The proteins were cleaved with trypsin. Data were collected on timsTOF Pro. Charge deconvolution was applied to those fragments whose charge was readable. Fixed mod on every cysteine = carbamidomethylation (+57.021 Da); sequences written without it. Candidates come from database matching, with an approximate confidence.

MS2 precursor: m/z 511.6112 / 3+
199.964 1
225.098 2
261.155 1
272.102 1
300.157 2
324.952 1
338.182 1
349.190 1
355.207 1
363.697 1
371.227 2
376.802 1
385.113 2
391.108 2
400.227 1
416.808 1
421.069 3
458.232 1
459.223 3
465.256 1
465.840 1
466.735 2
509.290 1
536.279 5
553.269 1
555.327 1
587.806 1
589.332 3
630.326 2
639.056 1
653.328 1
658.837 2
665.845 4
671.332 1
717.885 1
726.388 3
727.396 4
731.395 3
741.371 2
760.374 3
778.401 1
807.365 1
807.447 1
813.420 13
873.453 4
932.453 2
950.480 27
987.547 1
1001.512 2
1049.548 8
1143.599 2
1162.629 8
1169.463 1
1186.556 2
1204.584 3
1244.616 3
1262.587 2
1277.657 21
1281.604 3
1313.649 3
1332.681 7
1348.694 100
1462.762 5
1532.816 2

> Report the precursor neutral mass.
A neutral mass of 1531.812 Da follows from (m/z − 1.00728) × 3.

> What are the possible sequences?
ALADLVHSHIQSNK
Confidence: high
Also possible: none

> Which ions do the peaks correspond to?
225.10  int. HS
261.16  y2
300.16  int. LAD
338.18  int. SHI
363.70  y6(2+)
458.23  y4-18
459.22  y4-17
466.74  y8-18(2+)
589.33  y5
630.33  y11-18(2+)
665.85  y12-18(2+)
726.39  y6
731.40  y13(2+)
813.42  y7
950.48  y8
1049.55  y9
1162.63  y10
1277.66  y11
1348.69  y12
1532.82  p

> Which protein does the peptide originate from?
Ferrochelatase, mitochondrial (Fech, P22315), residues 379 to 392.

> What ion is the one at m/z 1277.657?
Peak m/z 1277.657 -> y11: the last 11 residues (DLVHSHIQSNK), charge 1+.